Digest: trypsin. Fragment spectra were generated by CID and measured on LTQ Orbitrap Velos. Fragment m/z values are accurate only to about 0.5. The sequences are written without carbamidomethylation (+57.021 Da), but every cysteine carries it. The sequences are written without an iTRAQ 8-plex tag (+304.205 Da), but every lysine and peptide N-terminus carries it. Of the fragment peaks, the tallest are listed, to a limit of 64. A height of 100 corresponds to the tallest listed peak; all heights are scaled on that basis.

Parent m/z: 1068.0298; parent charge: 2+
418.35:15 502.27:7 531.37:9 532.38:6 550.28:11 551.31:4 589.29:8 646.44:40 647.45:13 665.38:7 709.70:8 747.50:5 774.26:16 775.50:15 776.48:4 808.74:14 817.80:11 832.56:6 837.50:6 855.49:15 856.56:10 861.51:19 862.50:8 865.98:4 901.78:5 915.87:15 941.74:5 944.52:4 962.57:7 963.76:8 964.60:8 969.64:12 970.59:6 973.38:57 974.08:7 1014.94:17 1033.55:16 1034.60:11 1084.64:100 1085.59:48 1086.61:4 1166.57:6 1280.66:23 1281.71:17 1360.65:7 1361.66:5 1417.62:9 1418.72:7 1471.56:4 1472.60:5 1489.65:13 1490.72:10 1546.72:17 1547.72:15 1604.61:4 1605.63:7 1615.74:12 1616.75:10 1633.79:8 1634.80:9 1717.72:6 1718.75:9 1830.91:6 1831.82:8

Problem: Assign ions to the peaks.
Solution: 502.27 is y5, 589.29 is y6 +S, 855.49 is y8 +HE, 1166.57 is y11 +DPV, 1360.65 is y13 +GH, 1489.65 is y14 +E, 1604.61 is y15 +D, 1717.72 is y16 +L, 418.35 is b1 +L, 531.37 is b2 +L, 646.44 is b3 +D, 775.50 is b4 +E, 832.56 is b5 +G, 969.64 is b6 +H, 1084.64 is b7 +D, 1280.66 is b9 +PV, 1546.72 is b11 +HE, 1633.79 is b12 +S, 865.98 is b13 2+ +P, 973.38 is b15 2+ +VD, 837.50 is y8-H2O, 1033.55 is y10-H2O, 1471.56 is y14-H2O, 747.50 is a4, 647.45 is b3 isotope, 776.48 is b4 isotope, 856.56 is y8 isotope, 970.59 is b6 isotope, 1034.60 is y10-H2O isotope, 1085.59 is b7 isotope, 1281.71 is b9 isotope, 1361.66 is y13 isotope, 1490.72 is y14 isotope, 1547.72 is b11 isotope, 1634.80 is b12 isotope

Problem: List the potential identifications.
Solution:
  LLDEGHDPVHESPVDTA	confident

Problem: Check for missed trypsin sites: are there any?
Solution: Zero.

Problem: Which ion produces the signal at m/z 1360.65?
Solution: Peak m/z 1360.65 -> y13: the last 13 residues (GHDPVHESPVDTA), charge 1+.